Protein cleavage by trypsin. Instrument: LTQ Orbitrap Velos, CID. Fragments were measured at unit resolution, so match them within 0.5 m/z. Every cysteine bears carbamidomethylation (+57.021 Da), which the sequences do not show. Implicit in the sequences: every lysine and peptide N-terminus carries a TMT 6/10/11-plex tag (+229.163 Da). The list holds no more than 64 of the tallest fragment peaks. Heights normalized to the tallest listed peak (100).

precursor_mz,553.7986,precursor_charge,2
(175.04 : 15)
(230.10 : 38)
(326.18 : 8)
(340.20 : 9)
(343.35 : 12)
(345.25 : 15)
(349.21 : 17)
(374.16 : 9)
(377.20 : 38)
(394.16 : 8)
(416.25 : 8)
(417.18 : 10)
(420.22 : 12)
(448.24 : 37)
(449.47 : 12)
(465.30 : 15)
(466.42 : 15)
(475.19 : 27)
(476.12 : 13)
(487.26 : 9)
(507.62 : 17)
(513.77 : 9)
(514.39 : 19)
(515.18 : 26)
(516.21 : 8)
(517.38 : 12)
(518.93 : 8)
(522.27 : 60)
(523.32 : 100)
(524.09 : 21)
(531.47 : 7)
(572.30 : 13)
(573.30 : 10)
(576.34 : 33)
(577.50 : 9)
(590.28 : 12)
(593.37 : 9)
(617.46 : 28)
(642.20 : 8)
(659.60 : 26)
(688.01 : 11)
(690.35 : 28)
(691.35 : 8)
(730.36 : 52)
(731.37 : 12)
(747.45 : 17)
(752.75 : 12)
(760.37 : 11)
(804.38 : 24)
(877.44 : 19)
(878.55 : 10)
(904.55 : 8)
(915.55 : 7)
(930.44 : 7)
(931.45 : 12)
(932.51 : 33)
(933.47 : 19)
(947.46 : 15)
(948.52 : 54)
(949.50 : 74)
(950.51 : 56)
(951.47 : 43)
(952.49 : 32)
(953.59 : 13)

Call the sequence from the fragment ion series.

The precursor ion (m/z 553.7986, charge 2+) has a neutral mass of 1105.583 Da.

y ladder as read from the C-terminus, with water plus a proton (19.018) as the base:
y1 175.04: +156.02 = R
y? 417.18: +242.14 = a gap that fits E + L/I, or N + Q (order open)
y? 730.36: +313.18 = a gap that this step does not resolve
Remainder from the last y ion to MH+: 376.23 = F with the terminal +229.16

b ions in order from the N-terminus, measured from a proton (1.007):
b1 377.20: +376.19 = F with the terminal +229.16
b2 448.24: +71.04 = A
b3 576.34: +128.10 = Q
b4 690.35: +114.01 = N
b5 747.45: +57.10 = G
b6 804.38: +56.93 = G
b7 932.51: +128.13 = Q
Last b ion to MH+ minus water: 156.07 = R

So the match is FAQNGGQR, and its mass works out to 1105.583 Da.

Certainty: 0.99
What each peak is: y7+ (730.36), b1+ (377.20), b2+ (448.24), b3+ (576.34), b7+ (932.51), b4+ (690.35), b6+ (804.38), b7+ M+1 (933.47), b5+ (747.45), a1+ (349.21), y1+ (175.04), a2+ (420.22), y7+ M+1 (731.37), y4+ (417.18), b3+ M+1 (577.50), b4+ M+1 (691.35), y6-NH3+ (642.20), a7+ (904.55), b7-NH3+ (915.55)